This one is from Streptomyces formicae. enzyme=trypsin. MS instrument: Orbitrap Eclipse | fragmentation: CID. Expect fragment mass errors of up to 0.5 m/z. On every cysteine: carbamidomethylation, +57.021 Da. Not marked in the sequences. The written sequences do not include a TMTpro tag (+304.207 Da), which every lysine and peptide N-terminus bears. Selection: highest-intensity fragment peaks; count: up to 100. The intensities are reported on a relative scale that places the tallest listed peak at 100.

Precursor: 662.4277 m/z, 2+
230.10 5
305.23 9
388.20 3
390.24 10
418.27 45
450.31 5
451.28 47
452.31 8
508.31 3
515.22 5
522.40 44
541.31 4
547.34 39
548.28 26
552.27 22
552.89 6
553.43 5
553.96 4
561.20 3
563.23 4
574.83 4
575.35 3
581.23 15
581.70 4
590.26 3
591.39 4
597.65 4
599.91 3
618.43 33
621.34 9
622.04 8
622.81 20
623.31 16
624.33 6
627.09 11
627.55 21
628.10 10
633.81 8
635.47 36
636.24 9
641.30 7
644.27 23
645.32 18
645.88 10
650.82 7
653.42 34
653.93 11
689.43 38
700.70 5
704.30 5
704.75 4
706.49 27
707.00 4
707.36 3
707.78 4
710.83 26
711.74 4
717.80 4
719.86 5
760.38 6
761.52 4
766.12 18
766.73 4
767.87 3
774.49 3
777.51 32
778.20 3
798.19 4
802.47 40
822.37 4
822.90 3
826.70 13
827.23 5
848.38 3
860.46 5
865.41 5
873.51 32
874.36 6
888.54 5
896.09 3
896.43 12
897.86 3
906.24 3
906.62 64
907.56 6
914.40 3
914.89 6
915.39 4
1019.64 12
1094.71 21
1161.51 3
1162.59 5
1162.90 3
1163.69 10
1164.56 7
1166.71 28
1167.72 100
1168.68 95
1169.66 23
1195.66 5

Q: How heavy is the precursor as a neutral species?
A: 1322.841 Da, obtained as 2 × (m/z − 1.00728).

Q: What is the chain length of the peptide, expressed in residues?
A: It contains 7 residues.

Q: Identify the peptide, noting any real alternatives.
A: IEAALAK
Reliability: very high

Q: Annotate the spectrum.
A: 906.62: y6 | 451.28: y1 | 418.27: b1 | 522.40: y2 | 802.47: b5 | 547.34: b2 | 689.43: b4 | 635.47: y3 | 653.42: precursor-H2O++ | 618.43: b3 | 777.51: y5 | 873.51: b6 | 706.49: y4 | 390.24: a1 | 452.31: y1 isotope | 874.36: b6 isotope | 907.56: y6 isotope | 888.54: y6-H2O | 774.49: a5

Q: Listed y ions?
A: y1, y2, y3, y4, y5 and y6.

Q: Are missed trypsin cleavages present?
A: None were missed.

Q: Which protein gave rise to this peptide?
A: Butyryl-CoA dehydrogenase (KY5_5837, A0A291QHD7), residues 369 to 375 (other genes whose proteins hold it: 2).

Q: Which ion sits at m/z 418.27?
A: What appears at m/z 418.27 is b1, namely the first residue (I), charge 1+.